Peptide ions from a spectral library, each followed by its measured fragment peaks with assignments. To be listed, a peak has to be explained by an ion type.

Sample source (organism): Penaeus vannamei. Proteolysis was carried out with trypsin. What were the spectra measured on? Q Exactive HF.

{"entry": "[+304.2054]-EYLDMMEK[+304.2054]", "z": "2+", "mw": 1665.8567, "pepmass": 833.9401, "msms": [[1233.617, 15, "y_7"], [956.470, 23, "b_5"], [842.447, 20, "y_4"], [825.430, 59, "b_4"], [710.404, 17, "b_3"], [597.320, 33, "b_2"], [580.363, 16, "y_2"], [451.316, 81, "y_1"], [434.254, 84, "b_1"], [136.076, 100, "immonium Y"], [104.053, 15, "immonium M"], [102.056, 16, "immonium E"]]}
Confidence in the match: 99%

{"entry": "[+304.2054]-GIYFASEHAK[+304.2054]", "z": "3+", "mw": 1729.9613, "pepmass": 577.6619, "msms": [[1072.562, 8, "b_7"], [856.486, 7, "b_5"], [785.449, 13, "b_4"], [659.414, 9, "y_3"], [638.381, 24, "b_3"], [522.354, 27, "y_2"], [475.316, 18, "b_2"], [451.315, 51, "y_1"], [447.324, 5, "a_2"], [362.231, 13, "b_1"], [330.209, 22, "y_3²⁺"], [136.076, 22, "immonium Y"], [110.071, 100, "immonium H"], [102.055, 7, "immonium E"]]}
Confidence in the match: 99%